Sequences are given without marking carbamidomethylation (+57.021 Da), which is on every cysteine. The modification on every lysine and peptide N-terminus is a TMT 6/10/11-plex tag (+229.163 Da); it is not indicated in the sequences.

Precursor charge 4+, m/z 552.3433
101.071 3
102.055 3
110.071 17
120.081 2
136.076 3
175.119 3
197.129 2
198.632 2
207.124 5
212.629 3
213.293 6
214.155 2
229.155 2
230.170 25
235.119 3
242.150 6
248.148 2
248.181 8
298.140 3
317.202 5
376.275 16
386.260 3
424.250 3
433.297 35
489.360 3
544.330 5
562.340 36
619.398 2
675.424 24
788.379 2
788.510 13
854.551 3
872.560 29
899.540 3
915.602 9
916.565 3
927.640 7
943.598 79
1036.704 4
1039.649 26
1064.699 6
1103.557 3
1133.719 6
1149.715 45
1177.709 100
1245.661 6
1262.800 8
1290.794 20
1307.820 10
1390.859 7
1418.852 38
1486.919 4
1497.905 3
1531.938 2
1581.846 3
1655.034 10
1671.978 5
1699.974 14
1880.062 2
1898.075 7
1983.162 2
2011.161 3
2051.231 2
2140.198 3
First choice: SPTKAPHLQLIEGK
P(correct): 0.99
Calculated mass: 2205.3454 Da
Mass error: -0.6 ppm
Share of listed intensity explained: 76%
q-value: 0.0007
From protein: Band 4.1-like protein 2 (EPB41L2, O43491)
Position in protein: 598-611
Order not shown by the fragments: P2-K4, P6-H7
Ion assignments: 101.07 = immonium Q | 102.06 = immonium E | 110.07 = immonium H | 207.12 = PH-CO internal | 214.16 = LQ-CO internal | 230.17 = cleaved tag | 235.12 = PH internal | 242.15 = LQ internal | 317.20 = b(1) | 376.28 = y(1) | 386.26 = a(2) | 433.30 = y(2) | 544.33 = y(3)-H2O | 562.34 = y(3) | 675.42 = y(4) | 788.51 = y(5) | 854.55 = b(4)-H2O | 872.56 = b(4) | 899.54 = y(6)-NH3 | 915.60 = a(5) | 916.57 = y(6) | 943.60 = b(5) | 1149.72 = a(7) | 1177.71 = b(7) | 1262.80 = a(8) | 1290.79 = b(8) | 1390.86 = a(9) | 1418.85 = b(9) | 1531.94 = b(10)

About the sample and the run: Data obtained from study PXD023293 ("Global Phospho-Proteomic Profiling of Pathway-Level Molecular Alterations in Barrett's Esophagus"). The origin of the sample is Homo sapiens. Sample conditions: material: esophageal biopsy; multiplexed: Barrett's esophagus, paired adjacent normal and non-Barrett's control biopsies. The peptides come from proteins digested with trypsin. Instrument for these spectra: Q Exactive HF-X. Charge deconvolution was applied to those fragments whose charge was readable.